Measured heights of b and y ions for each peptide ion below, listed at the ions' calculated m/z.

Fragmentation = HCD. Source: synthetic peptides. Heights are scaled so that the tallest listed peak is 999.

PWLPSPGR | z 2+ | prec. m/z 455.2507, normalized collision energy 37
175.119[90] <y1>
257.143[60] <y5++>
284.139[689] <b2>
329.193[130] <y3>
397.223[30] <b3>
416.225[70] <y4>
513.278[999] <y5>
626.362[410] <y6>
812.441[190] <y7>

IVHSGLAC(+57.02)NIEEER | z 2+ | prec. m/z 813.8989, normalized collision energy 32
175.119[130] <y1>
213.160[40] <b2>
304.162[160] <y2>
350.219[390] <b3>
433.204[70] <y3>
437.251[60] <b4>
494.272[90] <b5>
562.247[90] <y4>
607.356[60] <b6>
675.331[50] <y5>
678.393[60] <b7>
707.823[999] <y12++>
757.357[130] <y13++>
789.374[60] <y6>
949.404[230] <y7>
1020.441[320] <y8>
1065.551[40] <b10>
1133.526[140] <y9>
1190.547[619] <y10>
1277.579[889] <y11>
1414.638[160] <y12>

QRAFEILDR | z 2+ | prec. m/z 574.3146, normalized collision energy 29
175.119[999] <y1>
285.167[110] <b2>
290.146[70] <y2>
356.204[30] <b3>
403.230[100] <y3>
503.272[40] <b4>
510.285[50] <y8++>
516.314[280] <y4>
632.315[280] <b5>
645.357[130] <y5>
745.399[190] <b6>
792.425[130] <y6>
858.483[130] <b7>
863.462[360] <y7>
973.510[809] <b8>

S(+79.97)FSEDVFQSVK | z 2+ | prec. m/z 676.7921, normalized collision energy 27
147.113[370] <y1>
246.181[120] <y2>
315.074[290] <b2>
333.213[490] <y3>
402.106[130] <b3>
461.272[290] <y4>
608.340[869] <y5>
646.176[50] <b5>
707.409[420] <y6>
822.436[999] <y7>
951.478[719] <y8>
1038.510[929] <y9>

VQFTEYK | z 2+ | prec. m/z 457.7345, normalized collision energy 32
147.113[230] <y1>
228.134[430] <b2>
270.637[20] <y4++>
310.176[959] <y2>
375.203[20] <b3>
439.219[180] <y3>
540.266[360] <y4>
687.335[999] <y5>
815.393[230] <y6>

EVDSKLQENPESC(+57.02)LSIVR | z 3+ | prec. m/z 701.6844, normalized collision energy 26
175.119[150] <y1>
229.118[320] <b2>
274.187[60] <y2>
344.145[80] <b3>
374.213[30] <y6++>
387.271[70] <y3>
417.729[40] <y7++>
431.177[30] <b4>
474.303[280] <y4>
530.776[999] <y9++>
587.388[160] <y5>
747.418[190] <y6>
834.450[400] <y7>
836.938[90] <y14++>
880.454[100] <y15++>
929.457[230] <b8>
937.967[589] <y16++>
963.493[120] <y8>
1043.500[160] <b9>
1060.546[679] <y9>

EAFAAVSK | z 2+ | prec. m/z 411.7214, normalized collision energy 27
147.113[140] <y1>
201.087[140] <b2>
234.145[739] <y2>
238.147[20] <y5++>
311.682[310] <y6++>
333.213[400] <y3>
347.200[10] <y7++>
404.250[929] <y4>
475.287[999] <y5>
622.356[509] <y6>
693.393[60] <y7>

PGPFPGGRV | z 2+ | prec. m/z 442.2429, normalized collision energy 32
155.081[230] <b2>
243.145[100] <y5++>
252.134[40] <b3>
316.679[30] <y6++>
365.206[40] <y7++>
388.230[60] <y4>
399.203[30] <b4>
485.283[999] <y5>
632.352[150] <y6>
729.404[150] <y7>
786.426[370] <y8>